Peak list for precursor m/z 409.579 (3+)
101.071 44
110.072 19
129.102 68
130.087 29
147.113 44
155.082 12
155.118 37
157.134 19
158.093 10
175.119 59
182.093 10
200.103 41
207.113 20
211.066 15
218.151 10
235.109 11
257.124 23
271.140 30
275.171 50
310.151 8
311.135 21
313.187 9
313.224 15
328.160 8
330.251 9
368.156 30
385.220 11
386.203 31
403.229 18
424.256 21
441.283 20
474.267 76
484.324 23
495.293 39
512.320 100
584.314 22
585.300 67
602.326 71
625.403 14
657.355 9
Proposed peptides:
* KLAQAIQAQGAK (0.99)
PTMs: none; Molecular formula: C53H95N17O16; Theoretical neutral mass: 1225.7143 Da; Explained intensity: 73%; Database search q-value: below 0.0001; Taxon: Bacillus subtilis
Interpreted peaks:
101.071 44 Imm-Q
110.072 19 ?
129.102 68 y1-18
130.087 29 y1-17
147.113 44 y1
155.082 12 ?
155.118 37 ?
157.134 19 ?
158.093 10 ?
175.119 59 ?
182.093 10 ?
200.103 41 int AQ
207.113 20 ?
211.066 15 ?
218.151 10 y2
235.109 11 ?
257.124 23 int AQG
271.140 30 int AQA
275.171 50 y3
310.151 8 ?
311.135 21 ?
313.187 9 int LAQ
313.224 15 b3
328.160 8 int QAQ
330.251 9 ?
368.156 30 ?
385.220 11 y4-18
386.203 31 y4-17
403.229 18 y4
424.256 21 b4-17
441.283 20 b4
474.267 76 y5
484.324 23 a5
495.293 39 b5-17
512.320 100 b5
584.314 22 ?
585.300 67 y6-17
602.326 71 y6
625.403 14 b6
657.355 9 ?

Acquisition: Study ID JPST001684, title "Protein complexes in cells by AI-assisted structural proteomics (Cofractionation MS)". Source organism: Bacillus subtilis subsp. subtilis str. 168. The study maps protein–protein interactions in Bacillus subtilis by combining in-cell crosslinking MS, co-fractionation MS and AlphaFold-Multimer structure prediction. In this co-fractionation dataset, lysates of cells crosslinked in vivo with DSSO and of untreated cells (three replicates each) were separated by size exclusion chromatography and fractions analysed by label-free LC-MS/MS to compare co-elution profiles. Conditions of this sample: strain: 168. The enzyme used for digestion was trypsin. Instrument = Q Exactive.